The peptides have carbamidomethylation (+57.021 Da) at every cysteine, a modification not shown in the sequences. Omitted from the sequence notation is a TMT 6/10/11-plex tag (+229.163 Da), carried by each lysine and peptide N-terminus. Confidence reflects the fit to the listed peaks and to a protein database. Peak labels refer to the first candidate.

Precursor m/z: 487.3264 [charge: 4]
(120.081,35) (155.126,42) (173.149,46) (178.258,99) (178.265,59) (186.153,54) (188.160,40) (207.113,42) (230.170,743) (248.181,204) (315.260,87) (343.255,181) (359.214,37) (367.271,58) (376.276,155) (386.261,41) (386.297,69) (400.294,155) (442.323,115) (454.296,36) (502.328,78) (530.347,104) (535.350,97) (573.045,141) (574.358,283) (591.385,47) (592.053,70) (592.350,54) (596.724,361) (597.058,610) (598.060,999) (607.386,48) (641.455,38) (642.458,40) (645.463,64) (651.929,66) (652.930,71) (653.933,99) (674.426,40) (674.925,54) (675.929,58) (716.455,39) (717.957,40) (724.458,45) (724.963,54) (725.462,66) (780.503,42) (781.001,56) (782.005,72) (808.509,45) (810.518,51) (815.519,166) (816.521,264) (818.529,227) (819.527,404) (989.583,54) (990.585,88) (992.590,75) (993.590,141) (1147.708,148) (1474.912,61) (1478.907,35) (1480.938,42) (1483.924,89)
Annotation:
376.276,y1 +K
367.271,y2++ +K
1147.708,y6
574.358,y6++
502.328,y7+++ +K
535.350,y8+++ +V
343.255,b1 +L
442.323,b2 +V
400.294,b3++ +K
607.386,b7++
315.260,a1
230.170,cleaved tag
Suggested sequence: LVKPSTEKK
Confidence: confident
Mods: only the fixed ones
Precursor error: +0.9 ppm
Cleavages seen: 5 of 8

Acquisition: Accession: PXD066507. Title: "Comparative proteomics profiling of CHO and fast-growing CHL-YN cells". Species: Cricetulus griseus. Sample conditions: tmt channels: CHO-K1-IgG cells, CHL-YN-IgG cells, lung tissue (triplicates); fraction: 23. Enzyme used for proteolysis: trypsin. The mass spectrometer used was Orbitrap Fusion Lumos, with HCD as the fragmentation method.